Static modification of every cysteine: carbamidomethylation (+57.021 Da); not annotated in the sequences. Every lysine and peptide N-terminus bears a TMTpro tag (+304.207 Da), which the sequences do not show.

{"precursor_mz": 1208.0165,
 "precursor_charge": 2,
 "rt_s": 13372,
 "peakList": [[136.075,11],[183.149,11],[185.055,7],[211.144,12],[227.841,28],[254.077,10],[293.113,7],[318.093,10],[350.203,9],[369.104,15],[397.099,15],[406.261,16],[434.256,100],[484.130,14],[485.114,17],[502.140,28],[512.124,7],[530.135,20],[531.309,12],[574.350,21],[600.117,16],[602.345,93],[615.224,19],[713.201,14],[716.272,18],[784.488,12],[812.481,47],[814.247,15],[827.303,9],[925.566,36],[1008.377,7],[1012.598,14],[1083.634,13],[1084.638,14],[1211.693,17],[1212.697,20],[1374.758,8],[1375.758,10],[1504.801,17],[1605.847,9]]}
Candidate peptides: {"EPAPLLSAQYETLS[Phospho]DS[Phospho]DD": "95%"}
Chemical formula: C91[13C]7H154N20[15N]2O44P2
Theoretical neutral mass: 2414.0140 Da
Error: +1.8 ppm
Explained intensity: 68%
Bond coverage: 9 of 17
Observed mass: 2414.018 Da
Order not shown by the fragments: P4-L5, E11-D18
Annotated peaks: 136.075 = immonium Y | 183.149 = internal PL-CO | 211.144 = internal PL | 293.113 = internal YE | 318.093 = y3-H3PO4 | 406.261 = a1 | 434.256 = b1 | 531.309 = b2 | 574.350 = a3 | 600.117 = y5-H3PO4 | 602.345 = b3 | 713.201 = y6-H3PO4 | 784.488 = a5 | 812.481 = b5 | 814.247 = y7-H3PO4 | 925.566 = b6 | 1012.598 = b7 | 1083.634 = b8 | 1084.638 = b8 isotope | 1211.693 = b9 | 1212.697 = b9 isotope | 1374.758 = b10 | 1375.758 = b10 isotope

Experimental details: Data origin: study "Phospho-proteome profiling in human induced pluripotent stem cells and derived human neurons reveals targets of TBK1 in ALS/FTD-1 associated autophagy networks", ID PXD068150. The sample was taken from Homo sapiens. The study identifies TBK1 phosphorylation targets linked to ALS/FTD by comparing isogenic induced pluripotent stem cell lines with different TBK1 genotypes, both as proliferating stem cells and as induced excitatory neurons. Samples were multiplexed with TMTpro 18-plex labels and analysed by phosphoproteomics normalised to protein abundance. Sample details: method: TMTpro 18-plex, Orbitrap HCD MS2. Digested with trypsin. Fragmentation | HCD.